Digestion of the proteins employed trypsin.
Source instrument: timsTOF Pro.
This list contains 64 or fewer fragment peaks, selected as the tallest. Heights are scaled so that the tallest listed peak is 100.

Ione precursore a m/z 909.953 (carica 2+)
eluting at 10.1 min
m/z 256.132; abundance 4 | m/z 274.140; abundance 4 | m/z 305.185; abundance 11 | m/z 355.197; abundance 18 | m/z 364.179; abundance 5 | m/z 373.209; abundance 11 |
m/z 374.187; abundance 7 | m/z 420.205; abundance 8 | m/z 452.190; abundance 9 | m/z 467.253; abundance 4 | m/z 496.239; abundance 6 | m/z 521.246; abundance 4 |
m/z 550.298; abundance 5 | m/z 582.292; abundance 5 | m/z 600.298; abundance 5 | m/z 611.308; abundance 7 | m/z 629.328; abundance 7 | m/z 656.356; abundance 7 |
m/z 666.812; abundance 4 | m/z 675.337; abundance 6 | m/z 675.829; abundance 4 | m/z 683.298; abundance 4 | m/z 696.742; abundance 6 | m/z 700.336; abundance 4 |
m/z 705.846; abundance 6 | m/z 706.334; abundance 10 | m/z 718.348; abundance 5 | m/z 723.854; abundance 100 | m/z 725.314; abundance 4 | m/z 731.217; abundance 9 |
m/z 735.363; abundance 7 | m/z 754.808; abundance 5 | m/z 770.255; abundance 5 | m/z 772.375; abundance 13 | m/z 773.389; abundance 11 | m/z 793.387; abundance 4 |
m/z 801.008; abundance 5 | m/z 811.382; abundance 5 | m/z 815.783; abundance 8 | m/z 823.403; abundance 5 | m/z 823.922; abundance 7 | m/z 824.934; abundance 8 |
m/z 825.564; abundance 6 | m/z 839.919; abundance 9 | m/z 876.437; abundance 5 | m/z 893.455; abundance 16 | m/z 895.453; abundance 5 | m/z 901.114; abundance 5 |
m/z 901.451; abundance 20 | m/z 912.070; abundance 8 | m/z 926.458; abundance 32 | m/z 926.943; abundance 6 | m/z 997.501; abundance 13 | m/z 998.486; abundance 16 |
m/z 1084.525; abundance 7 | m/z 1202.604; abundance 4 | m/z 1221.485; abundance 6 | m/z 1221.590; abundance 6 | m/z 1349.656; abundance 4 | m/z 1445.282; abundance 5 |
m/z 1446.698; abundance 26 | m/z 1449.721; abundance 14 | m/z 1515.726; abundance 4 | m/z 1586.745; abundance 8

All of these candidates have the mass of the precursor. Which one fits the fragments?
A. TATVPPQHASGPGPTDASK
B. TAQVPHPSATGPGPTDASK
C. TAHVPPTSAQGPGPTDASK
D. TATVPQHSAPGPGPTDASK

Option D. Compare the matched b and y ions: 13 for A, 7 for B, 8 for C and 19 for D.

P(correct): 99%
Labelled peaks:
256.132 b3-18
274.140 b3
305.185 y3
355.197 b4-18
373.209 b4
420.205 y4
521.246 y5
600.298 y6-18
611.308 y13^2
666.812 y14-17^2
675.337 y7
718.348 b7-17
723.854 y15^2
772.375 y8
773.389 y16^2
793.387 b17^2
811.382 y9-18
823.922 y17^2
876.437 b9-17
893.455 b9
901.451 p-17^2
926.458 y10
997.501 y11
1084.525 y12
1221.590 y13
1349.656 y14
1446.698 y15